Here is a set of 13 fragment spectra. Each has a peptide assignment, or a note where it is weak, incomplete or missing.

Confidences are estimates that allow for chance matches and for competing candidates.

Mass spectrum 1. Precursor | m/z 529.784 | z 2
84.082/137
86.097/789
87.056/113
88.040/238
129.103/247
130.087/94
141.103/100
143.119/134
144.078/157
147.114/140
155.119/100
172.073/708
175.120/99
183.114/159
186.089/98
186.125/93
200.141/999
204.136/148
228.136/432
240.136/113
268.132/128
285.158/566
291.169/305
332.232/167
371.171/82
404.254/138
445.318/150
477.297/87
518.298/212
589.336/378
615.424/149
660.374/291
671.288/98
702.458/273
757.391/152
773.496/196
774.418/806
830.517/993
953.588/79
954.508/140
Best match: unassigned

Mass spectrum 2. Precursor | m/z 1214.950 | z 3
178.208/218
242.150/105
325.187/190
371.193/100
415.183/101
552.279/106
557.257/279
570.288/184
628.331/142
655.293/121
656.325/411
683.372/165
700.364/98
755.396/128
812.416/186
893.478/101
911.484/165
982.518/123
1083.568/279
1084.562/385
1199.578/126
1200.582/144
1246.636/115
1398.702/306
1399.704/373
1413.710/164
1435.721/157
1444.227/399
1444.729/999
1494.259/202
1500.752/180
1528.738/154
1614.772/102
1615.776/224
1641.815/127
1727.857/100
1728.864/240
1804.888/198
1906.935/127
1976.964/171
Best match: unidentified

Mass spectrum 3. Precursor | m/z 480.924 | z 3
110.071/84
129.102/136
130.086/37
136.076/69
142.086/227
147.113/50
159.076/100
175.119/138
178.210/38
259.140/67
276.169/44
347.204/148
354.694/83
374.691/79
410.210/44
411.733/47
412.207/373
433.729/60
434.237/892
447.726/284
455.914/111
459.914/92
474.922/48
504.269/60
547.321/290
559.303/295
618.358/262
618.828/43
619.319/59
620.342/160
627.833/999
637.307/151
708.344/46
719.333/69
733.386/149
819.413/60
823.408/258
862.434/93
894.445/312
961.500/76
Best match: unidentified

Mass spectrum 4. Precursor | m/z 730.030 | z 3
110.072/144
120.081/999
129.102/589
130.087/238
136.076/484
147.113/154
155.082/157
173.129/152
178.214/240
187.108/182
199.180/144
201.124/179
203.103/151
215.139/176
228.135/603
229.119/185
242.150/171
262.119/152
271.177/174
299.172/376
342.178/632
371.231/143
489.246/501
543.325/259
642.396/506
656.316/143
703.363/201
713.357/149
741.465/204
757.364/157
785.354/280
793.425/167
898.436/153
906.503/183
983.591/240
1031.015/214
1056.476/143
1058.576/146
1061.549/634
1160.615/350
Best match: unknown

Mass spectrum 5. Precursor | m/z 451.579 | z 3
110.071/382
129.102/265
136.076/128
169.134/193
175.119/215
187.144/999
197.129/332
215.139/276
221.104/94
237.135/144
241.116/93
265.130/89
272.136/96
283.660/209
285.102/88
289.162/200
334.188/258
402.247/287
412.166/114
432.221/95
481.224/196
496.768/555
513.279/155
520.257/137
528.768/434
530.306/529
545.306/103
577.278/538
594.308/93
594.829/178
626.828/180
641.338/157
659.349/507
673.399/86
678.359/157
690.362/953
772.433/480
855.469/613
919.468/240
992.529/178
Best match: VPVHM(+15.99)IEQINR via the M+1 peak
Est. probability: 99%
Modified residues: oxidation on M5; Bond coverage: 10 of 10; Order not shown by the fragments: none
What each peak is:
y1	175.119
y2	289.162
y3	402.247
y4	530.306
y5	659.349
y6	772.433
y7	919.468
y8 2+	528.768
y10 2+	626.828
b2	197.129
y2-NH3	272.136
y4-NH3	513.279
y5-H2O	641.338
y7-CH4SO	855.469
y8-CH4SO	992.529
y8-CH4SO 2+	496.768
y8-NH3 2+	520.257
y10-CH4SO 2+	594.829
a2	169.134
int. VH	237.135
int. HM(+15.99)	285.102
int. PVH	334.188
int. PVHM(+15.99)	481.224
int. PVHM(+15.99)I	594.308
H immonium	110.071

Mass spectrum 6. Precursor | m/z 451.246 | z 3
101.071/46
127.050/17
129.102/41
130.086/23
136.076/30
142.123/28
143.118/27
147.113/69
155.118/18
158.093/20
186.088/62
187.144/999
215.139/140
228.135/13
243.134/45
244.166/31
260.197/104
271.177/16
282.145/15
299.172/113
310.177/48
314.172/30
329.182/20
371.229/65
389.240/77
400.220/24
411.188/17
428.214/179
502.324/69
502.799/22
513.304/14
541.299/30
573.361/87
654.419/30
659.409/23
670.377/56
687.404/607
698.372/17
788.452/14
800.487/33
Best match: (+42.01)-ISQGIC(+57.02)NYILK via the M+1 peak
Est. probability: 90%
Modified residues: acetylation on the N-terminus and carbamidomethylation on C6; Bond coverage: 6 of 10; Order not shown by the fragments: I1-S2, Q3-G4, C6-Y8
What each peak is:
y1	147.113
y2	260.197
y3 2+	187.144
b2	243.134
b4	428.214
b5	541.299
y1-H2O	129.102
y1-NH3	130.086
b4-NH3	411.188
a2	215.139
a4	400.220
a5	513.304
int. QG-CO	158.093
int. QG	186.088
int. QGI	299.172
Q immonium	101.071
Y immonium	136.076

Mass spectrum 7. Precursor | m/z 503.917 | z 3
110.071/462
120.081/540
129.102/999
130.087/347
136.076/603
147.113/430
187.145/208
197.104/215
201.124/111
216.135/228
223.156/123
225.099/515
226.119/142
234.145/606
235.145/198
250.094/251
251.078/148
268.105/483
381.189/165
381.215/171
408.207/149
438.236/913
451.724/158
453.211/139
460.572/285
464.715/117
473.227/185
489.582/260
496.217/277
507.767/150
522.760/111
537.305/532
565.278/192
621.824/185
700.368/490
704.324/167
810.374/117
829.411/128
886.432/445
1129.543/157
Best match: (+42.01)-SHIDKGEYVGFSK via the M+1 peak
Est. probability: 99%
Modified residues: acetylation on the N-terminus; Bond coverage: 12 of 12; Order not shown by the fragments: none
What each peak is:
y1	147.113
y2	234.145
y3	381.215
y4	438.236
y5	537.305
y6	700.368
y7	829.411
y8	886.432
y9 2+	507.767
y10 2+	565.278
y11 2+	621.824
y12 3+	460.572
y1-H2O	129.102
y1-NH3	130.087
y2-H2O	216.135
H immonium	110.071
F immonium	120.081
Y immonium	136.076
y2 isotope	235.145

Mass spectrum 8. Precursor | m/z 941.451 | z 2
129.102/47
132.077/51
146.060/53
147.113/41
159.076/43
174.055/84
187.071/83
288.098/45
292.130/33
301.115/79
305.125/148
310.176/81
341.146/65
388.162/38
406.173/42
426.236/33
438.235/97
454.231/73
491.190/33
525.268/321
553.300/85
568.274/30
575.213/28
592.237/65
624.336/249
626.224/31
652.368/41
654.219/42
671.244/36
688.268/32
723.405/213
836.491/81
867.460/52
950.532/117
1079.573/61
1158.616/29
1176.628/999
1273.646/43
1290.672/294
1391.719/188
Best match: no reliable match

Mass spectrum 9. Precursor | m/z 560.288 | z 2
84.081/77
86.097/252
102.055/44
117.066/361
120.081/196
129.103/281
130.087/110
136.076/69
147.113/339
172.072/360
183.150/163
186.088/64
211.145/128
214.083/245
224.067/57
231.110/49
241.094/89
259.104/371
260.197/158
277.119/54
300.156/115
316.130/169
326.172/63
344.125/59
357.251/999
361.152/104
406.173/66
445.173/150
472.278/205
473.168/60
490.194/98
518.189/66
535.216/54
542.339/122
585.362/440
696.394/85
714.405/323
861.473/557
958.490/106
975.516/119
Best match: SGKM(+15.99)LN(+0.98)N(+0.98)PLK
Est. probability: 98%
Modified residues: oxidation on M4, deamidation on N6 and deamidation on N7; Bond coverage: 5 of 9; Order not shown by the fragments: S1-G2, K3-N6
What each peak is:
y1	147.113
y2	260.197
y3	357.251
y4	472.278
y8	975.516
y1-H2O	129.103
y1-NH3	130.087
y8-NH3	958.490
a2	117.066
int. N(+0.98)PL	326.172
K-NH3 immonium	84.081
L/I immonium	86.097

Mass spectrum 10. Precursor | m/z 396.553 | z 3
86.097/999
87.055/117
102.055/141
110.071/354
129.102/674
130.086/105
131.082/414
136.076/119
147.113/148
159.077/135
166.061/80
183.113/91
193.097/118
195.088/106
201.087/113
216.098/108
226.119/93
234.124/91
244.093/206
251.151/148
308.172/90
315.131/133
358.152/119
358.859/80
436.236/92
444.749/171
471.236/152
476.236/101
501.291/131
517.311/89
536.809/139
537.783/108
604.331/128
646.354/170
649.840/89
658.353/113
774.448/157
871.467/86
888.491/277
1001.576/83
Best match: IN(+0.98)ANKEQNKK
Est. probability: 98%
Modified residues: deamidation on N2; Bond coverage: 6 of 9; Order not shown by the fragments: N2-A3, Q7-K9
What each peak is:
y1	147.113
y4	517.311
y5	646.354
y6	774.448
y7	888.491
y7 2+	444.749
y9 2+	537.783
y9 3+	358.859
y1-H2O	129.102
y1-NH3	130.086
y7-NH3	871.467
y7-NH3 2+	436.236
L/I immonium	86.097
N immonium	87.055
E immonium	102.055

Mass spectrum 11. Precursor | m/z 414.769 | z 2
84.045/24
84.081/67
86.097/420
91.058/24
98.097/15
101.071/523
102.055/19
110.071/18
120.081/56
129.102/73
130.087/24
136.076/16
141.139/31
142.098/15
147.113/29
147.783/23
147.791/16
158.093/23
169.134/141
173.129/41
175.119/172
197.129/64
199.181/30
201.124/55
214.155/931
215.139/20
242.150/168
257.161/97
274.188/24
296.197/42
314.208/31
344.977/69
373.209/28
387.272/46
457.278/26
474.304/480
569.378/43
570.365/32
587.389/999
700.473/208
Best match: (+42.01)-KALSVIR
Est. probability: 95%
Modified residues: acetylation on the N-terminus; Bond coverage: 4 of 6; Order not shown by the fragments: K1-A2, V5-I6
What each peak is:
y1	175.119
y3	387.272
y4	474.304
y5	587.389
b2	242.150
y1-NH3	158.093
y4-NH3	457.278
y5-H2O	569.378
y5-NH3	570.365
a2	214.155
int. LS-CO	173.129
int. LS	201.124
K-NH3 immonium	84.081
L/I immonium	86.097

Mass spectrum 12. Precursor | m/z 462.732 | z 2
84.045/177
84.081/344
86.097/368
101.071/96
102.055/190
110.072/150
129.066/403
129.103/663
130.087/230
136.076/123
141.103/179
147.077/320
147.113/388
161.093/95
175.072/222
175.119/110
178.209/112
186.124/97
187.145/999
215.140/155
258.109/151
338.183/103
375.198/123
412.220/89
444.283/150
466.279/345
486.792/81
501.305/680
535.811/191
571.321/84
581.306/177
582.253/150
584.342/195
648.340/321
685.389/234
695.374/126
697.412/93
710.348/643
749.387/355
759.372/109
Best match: SSTM(+15.99)GPSIK via the M+1 peak
Est. probability: 99%
Modified residues: oxidation on M4; Bond coverage: 5 of 8; Order not shown by the fragments: P6-I8
What each peak is:
y1	147.113
y4	444.283
y5	501.305
y6	648.340
y7	749.387
y7 2+	375.198
b2	175.072
y1-H2O	129.103
y1-NH3	130.087
y6-CH4SO	584.342
y7-CH4SO	685.389
b3-H2O	258.109
a2	147.077
K-NH3 immonium	84.081
L/I immonium	86.097

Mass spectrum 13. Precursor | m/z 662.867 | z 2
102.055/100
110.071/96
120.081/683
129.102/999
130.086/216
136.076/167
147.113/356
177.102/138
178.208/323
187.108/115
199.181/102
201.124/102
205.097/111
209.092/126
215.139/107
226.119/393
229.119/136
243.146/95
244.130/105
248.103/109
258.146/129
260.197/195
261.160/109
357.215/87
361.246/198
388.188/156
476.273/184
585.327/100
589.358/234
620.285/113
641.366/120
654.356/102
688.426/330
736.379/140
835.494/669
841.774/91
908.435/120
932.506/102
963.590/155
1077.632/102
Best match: (+42.01)-GFNKFVIDTLK via the M+1 peak
Est. probability: 70%
Lower-ranked matches: (+42.01)-GFN(+0.98)KFVIDTLK (15%)
What each peak is under the best match:
y1	147.113
y2	260.197
y3	361.246
y4	476.273
y5	589.358
y6	688.426
y7	835.494
y8	963.590
y9	1077.632
y1-H2O	129.102
y1-NH3	130.086
int. ID-CO	201.124
int. TL	215.139
int. ID	229.119
int. NK	243.146
F immonium	120.081

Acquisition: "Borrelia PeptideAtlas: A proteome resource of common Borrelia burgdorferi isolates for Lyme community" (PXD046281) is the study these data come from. The sample under study is from Borreliella burgdorferi. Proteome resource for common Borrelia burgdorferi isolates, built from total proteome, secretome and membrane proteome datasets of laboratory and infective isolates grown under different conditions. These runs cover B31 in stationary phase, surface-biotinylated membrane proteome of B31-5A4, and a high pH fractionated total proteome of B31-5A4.